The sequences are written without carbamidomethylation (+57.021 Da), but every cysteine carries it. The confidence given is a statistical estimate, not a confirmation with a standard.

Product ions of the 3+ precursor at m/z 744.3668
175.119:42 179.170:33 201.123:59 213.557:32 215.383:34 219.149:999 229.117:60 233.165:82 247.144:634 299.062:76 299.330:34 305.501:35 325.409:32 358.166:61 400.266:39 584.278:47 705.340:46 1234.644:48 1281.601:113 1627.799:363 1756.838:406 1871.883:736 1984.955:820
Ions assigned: 175.119 -> y1 | 201.123 -> int(LD-CO) | 219.149 -> a2 | 229.117 -> int(LD) | 247.144 -> b2 | 584.278 -> y9²⁺ | 1281.601 -> y10 | 1627.799 -> y13 | 1756.838 -> y14 | 1871.883 -> y15 | 1984.955 -> y16
Possible peptides:
  VFLDEFAKNPNRGEEFYR (0.90)
Calculated mass: 2230.0807 Da
Cleavages seen: 7 of 17
Organism: Nitrososphaera viennensis
Precursor neutral mass: 2230.079 Da

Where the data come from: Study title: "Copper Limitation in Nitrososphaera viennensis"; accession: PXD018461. The origin of the sample is Nitrososphaera viennensis EN76. Sample details: strain: EN76; material: cells; treatment: copper limitation (TETA chelator); time: 13 days; extract: TRIzol protein extract. The protease used was trypsin. Acquisition instrument: Q Exactive Plus. These are deconvoluted peaks, so an ion of higher charge, the precursor included, can appear at its 1+ m/z.